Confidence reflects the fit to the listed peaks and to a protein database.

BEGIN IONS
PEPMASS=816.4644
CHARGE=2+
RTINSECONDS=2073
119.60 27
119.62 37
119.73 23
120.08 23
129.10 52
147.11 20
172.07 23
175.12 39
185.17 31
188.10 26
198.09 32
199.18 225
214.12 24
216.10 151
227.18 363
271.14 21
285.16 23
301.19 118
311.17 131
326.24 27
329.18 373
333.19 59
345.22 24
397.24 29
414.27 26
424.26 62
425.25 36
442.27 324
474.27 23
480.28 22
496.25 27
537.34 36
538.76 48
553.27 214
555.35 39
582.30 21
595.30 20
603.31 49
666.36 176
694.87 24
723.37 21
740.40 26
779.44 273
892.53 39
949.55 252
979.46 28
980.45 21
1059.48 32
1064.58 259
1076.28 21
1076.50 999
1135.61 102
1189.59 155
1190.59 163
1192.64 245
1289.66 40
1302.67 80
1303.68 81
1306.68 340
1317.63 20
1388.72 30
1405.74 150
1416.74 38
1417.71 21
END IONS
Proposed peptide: ILVNGADGIILGYGTR (0.75) or ILVNGADGLILGYGTR (0.25)
Assignments for the first candidate: 172.07 -> int. NG, 175.12 -> y1, 199.18 -> a2, 214.12 -> int. VN, 227.18 -> b2, 271.14 -> int. VNG, 326.24 -> b3, 333.19 -> y3, 480.28 -> b5-NH3, 496.25 -> y4, 553.27 -> y5, 666.36 -> y6, 694.87 -> y14-NH3 2+, 723.37 -> b8-NH3, 740.40 -> b8, 779.44 -> y7, 892.53 -> y8, 949.55 -> y9, 1064.58 -> y10, 1135.61 -> y11, 1192.64 -> y12, 1289.66 -> y13-NH3, 1306.68 -> y13, 1388.72 -> y14-NH3, 1405.74 -> y14
Probably co-isolated: NTLLIPFNDEEAVR, 2+, precursor 815.93. Ions: 216.10 -> b2, 329.18 -> b3, 345.22 -> y3, 442.27 -> b4, 474.27 -> y4, 555.35 -> b5, 979.46 -> y8, 1076.50 -> y9, 1189.59 -> y10, 1302.67 -> y11

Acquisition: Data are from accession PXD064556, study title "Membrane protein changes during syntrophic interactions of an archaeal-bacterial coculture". Species listed for the study: Nitratidesulfovibrio vulgaris str. Hildenborough and Methanococcus maripaludis S2. Experimental condition: treatment: monoculture; material: whole cells; medium: CCMA medium, anaerobic, 37 °C; time: stationary phase. Peptides were generated by digestion with trypsin. Recorded with HCD fragmentation (instrument: Orbitrap Exploris 480).